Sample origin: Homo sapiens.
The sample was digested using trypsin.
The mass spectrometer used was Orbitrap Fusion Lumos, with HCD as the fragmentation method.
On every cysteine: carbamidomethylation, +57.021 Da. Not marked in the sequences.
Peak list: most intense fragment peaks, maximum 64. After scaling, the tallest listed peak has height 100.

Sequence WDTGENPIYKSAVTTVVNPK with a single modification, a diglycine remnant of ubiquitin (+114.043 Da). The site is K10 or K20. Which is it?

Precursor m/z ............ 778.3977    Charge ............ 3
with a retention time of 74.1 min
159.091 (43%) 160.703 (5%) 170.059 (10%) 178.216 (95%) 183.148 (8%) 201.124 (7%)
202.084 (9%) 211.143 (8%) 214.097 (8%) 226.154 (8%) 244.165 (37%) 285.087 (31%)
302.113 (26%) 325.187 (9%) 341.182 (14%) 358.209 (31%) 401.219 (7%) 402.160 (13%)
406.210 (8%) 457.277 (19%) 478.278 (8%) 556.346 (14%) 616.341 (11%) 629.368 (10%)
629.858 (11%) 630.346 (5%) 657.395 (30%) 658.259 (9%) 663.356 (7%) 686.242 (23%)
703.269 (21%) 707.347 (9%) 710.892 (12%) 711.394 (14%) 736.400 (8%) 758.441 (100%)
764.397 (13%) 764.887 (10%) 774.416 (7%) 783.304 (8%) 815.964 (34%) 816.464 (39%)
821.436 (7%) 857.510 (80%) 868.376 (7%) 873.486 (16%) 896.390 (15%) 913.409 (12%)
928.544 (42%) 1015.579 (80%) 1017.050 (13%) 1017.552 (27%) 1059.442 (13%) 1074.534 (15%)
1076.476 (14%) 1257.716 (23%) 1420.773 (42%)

The modification resides on K10; written in full, WDTGENPIYK(+114.04)SAVTTVVNPK. K10 accounts for y8 at 857.510, y9 at 928.544 and y10 at 1015.579, which K20 cannot do.

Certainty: 99%
Peak labels:
159.091,imm W
183.148,internal-PI-28
201.124,internal-VT
211.143,internal-PI
226.154,y2-18
244.165,y2
302.113,b2
325.187,internal-NPI
341.182,y3-17
358.209,y3
402.160,internal-TGEN
406.210,internal-YK(+114.04)
457.277,y4
556.346,y5
629.368,y11^2
657.395,y6
686.242,b6-17
703.269,b6
710.892,y12^2
711.394,y12^2 iso1
758.441,y7
774.416,internal-PIYK(+114.04)SA
783.304,b7-17
815.964,y14^2
816.464,y14^2 iso1
857.510,y8
896.390,b8-17
913.409,b8
928.544,y9
1015.579,y10
1059.442,b9-17
1076.476,b9
1257.716,y11
1420.773,y12